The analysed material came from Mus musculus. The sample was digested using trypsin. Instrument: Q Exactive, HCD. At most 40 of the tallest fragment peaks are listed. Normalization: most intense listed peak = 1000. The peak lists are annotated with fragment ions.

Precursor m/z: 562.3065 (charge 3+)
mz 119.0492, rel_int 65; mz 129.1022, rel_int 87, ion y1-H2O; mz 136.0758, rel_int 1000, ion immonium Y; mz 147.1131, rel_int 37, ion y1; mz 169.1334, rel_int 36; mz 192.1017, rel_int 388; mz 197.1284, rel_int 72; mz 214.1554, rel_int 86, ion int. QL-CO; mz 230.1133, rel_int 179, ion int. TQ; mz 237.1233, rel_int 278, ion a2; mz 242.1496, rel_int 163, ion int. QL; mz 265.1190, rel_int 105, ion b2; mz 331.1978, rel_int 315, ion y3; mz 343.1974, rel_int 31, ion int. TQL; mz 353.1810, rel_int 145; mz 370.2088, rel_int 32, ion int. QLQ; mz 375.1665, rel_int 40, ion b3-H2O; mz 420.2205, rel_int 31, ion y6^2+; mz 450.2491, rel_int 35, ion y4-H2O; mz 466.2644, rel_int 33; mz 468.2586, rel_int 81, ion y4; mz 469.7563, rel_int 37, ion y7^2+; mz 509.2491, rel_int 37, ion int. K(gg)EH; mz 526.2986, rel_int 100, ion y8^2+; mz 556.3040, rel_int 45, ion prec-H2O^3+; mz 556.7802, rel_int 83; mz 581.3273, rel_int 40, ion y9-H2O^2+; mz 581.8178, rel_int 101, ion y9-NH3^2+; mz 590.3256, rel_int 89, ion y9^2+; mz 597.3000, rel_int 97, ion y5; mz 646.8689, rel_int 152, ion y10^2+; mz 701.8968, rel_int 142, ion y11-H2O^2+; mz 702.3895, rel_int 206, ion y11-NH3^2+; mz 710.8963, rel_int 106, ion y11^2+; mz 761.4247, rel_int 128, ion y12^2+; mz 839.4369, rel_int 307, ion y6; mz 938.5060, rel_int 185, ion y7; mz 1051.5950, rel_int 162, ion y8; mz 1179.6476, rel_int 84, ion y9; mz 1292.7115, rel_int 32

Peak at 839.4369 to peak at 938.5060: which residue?
The gap amounts to 99.0691; the matching residue is valine (V) at residue mass 99.0684.

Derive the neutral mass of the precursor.
Applying (m/z − 1.00728) × 3 yields 1683.898 Da.

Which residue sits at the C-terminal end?
Lysine, symbol K.

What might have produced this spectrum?
1. YTQLQLVK(gg)EHPSK (prob. 0.99)

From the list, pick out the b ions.
b2.